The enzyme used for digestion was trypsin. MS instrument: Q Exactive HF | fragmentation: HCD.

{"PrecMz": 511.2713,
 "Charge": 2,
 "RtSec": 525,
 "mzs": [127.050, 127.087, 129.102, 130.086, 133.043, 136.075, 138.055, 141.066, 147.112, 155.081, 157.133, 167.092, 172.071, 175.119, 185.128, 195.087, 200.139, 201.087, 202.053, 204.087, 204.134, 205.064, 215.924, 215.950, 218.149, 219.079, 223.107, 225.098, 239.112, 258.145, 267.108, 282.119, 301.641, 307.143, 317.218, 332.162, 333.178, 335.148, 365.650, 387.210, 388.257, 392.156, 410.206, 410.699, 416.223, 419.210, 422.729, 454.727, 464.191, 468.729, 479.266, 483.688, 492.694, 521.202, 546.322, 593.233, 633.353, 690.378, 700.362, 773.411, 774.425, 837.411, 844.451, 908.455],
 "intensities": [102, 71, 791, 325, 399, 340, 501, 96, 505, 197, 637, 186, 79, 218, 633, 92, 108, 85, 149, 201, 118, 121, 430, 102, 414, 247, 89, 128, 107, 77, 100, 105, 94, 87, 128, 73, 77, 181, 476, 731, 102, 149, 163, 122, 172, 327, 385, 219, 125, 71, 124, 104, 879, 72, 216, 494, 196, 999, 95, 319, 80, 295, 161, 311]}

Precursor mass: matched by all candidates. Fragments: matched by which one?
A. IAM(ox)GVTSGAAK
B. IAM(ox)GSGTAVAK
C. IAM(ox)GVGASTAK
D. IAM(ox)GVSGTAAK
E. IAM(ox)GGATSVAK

Option B. b and y ions with a match: 10 for A, 13 for B, 10 for C, 10 for D and 11 for E.

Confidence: high
Marked peaks:
mz,ion
690.378,y8
129.102,y1-H2O
387.210,y9-CH4SO^2
157.133,a2
185.128,b2
147.112,y1
218.149,y2
422.729,y10-CH4SO^2
419.210,y9^2
130.086,y1-NH3
773.411,y9-CH4SO
908.455,y10
837.411,y9
454.727,y10^2
546.322,y6
633.353,y7
410.206,y9-H2O^2
844.451,y10-CH4SO
317.218,y3
410.699,y9-NH3^2
200.139,y2-H2O
388.257,y4
332.162,b3